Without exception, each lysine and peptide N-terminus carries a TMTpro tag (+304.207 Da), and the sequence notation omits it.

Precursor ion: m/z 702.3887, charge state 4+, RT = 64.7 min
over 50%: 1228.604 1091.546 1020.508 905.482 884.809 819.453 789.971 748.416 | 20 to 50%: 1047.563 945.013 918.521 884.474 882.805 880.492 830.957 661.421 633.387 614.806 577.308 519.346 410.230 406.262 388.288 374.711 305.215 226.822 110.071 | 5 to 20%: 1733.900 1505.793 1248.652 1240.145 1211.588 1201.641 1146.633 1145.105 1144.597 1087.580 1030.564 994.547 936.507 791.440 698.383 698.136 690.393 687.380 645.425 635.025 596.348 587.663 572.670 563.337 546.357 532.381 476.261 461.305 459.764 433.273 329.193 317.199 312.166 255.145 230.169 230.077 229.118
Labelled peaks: Imm-H = 110.071, internal VE = 229.118, internal ND = 230.077, y2-NH3 = 255.145, cleaved tag = 305.215, y3-NH3 = 312.166, y3 = 329.193, b1 = 406.262, y4 = 476.261, b2 = 519.346, internal VK = 532.381, b10 3+ = 572.670, y5 = 577.308, b11 3+ = 596.348, y11 2+ = 614.806, b3 = 633.387, internal EVK = 661.421, y6 = 690.393, precursor-NH3 4+ = 698.136, precursor-NH3 4+ isotope = 698.383, b4 = 748.416, b9 2+ = 789.971, y7 = 791.440, b5 = 819.453, y12 2+ = 830.957, y13 2+ = 880.492, y8 = 905.482, b6 = 918.521, y14-NH3 2+ = 936.507, y14 2+ = 945.013, y15 2+ = 994.547, y9 = 1020.508, b7 = 1047.563, y17 2+ = 1087.580, y10 = 1091.546, y18 2+ = 1144.597, y18 2+ isotope = 1145.105, b8 = 1146.633, y11-NH3 = 1211.588, y11 = 1228.604
Proposed peptides:
1. TLNDAVEVKHADNTLTFGPR 0.99
Formula: C111[13C]14H202N30[15N]4O38; Error: -0.5 ppm; Bonds covered: 17 of 19; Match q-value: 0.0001; Stretches of unproven order: G18-R20

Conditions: Digestion enzyme: trypsin. Acquisition was done on Orbitrap Fusion Lumos.